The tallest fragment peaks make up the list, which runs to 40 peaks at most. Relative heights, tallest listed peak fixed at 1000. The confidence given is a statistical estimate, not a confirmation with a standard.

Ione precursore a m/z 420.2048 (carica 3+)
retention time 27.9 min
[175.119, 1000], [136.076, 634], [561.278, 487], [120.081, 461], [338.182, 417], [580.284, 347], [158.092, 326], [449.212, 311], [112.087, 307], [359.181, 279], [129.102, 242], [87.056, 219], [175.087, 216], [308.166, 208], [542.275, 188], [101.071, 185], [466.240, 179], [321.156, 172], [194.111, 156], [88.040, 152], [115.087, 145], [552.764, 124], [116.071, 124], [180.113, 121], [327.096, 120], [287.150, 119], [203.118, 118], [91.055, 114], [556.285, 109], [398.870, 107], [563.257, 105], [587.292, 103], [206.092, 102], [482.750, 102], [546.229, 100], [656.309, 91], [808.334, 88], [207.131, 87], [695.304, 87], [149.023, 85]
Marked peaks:
y(1) 175.119
y(2) 338.182
y(3) 466.240
y(4) 580.284
y(5) 695.304
y(7)^2+ 482.750
y(8)^2+ 556.285
y(1)-17 158.092
y(2)-17 321.156
y(3)-17 449.212
y(4)-17 563.257
precursor-64^3+ 398.870
imm. N 87.056
imm. D 88.040
imm. Q 101.071
imm. R-17 112.087
imm. F 120.081
imm. Y 136.076
Likeliest peptide: M[Oxidation]FRLDNQYR [near certain]
Modified residues: oxidation on M1; Error: +0.1 ppm; Intensity explained: 60%; Bonds covered: 7 of 8; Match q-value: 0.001; Protein match: Myeloperoxidase (Mpo, A0A0G2K1A2); Specificity: one end was not made by the enzyme; Order not fixed by the main ion series: R3-L4

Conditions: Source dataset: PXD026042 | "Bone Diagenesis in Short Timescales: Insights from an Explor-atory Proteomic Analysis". The origin of the sample is Rattus rattus. Bone decalcified in 10% formic acid; the insoluble pellet was extracted with guanidine hydrochloride, buffer-exchanged, reduced, alkylated, trypsin-digested and C18-desalted; nanoLC-MS/MS on a Q Exactive Plus with a top-10 DDA method. Protein cleavage by trypsin.